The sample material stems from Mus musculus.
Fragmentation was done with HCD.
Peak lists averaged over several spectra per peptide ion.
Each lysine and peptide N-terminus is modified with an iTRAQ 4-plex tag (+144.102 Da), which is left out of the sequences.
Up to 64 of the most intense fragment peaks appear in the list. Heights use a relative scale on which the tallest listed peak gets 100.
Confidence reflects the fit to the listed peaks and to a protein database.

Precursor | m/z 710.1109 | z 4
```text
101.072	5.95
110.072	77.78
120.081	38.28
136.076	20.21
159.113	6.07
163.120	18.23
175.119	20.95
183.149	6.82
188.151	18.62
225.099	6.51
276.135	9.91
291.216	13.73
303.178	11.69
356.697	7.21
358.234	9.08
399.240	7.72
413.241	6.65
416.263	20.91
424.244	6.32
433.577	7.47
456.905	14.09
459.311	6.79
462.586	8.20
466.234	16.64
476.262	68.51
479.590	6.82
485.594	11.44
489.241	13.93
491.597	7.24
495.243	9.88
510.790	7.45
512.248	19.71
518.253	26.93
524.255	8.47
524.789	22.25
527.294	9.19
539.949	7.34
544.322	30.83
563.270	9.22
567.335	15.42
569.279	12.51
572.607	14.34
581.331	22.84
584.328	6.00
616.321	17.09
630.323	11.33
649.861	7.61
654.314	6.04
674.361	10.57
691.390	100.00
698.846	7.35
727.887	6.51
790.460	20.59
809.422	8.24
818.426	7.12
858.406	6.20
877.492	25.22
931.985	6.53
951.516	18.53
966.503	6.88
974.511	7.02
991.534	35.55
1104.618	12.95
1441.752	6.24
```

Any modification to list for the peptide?
Yes, the peptide carries phosphorylation on S8.

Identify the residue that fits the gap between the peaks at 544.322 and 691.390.
Between the peaks lies a gap of 147.068, matching phenylalanine (F), for which the residue mass is 147.068.

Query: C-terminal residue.
R, arginine.

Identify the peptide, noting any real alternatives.
GRPEQLGS[Phospho]PLHSSYLNSVFQLQR
Assignment confidence: 0.99

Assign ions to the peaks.
691.39: y5, 110.07: immonium H, 476.26: b8-98^2, 120.08: immonium F, 991.53: y8, 544.32: y4, 877.49: y7, 581.33: b10-98^2, 524.79: b9-98^2, 175.12: y1, 416.26: y3, 790.46: y6, 136.08: immonium Y, 951.52: b8-98, 466.23: b11^3, 1104.62: y9, 303.18: y2, 630.32: b10^2, 674.36: y5-17, 276.14: FQ internal, 495.24: b12^3, 527.29: y4-17, 358.23: b2, 524.26: b13^3, 399.24: y3-17, 649.86: b11-98^2, 698.85: b11^2, 356.70: b5^2, 818.43: b14-98^2, 974.51: y8-17, 413.24: b6^2, 931.99: b16-98^2, 225.10: HS internal, 1441.75: y12, 858.41: b14-18^2, 654.31: b16^3, 584.33: b4, 101.07: immonium Q

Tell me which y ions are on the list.
y1, y2, y3, y4, y5, y6, y7, y8, y9 and y12.

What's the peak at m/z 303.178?
m/z 303.178, ion y2, the last 2 residues (QR), charge 1+.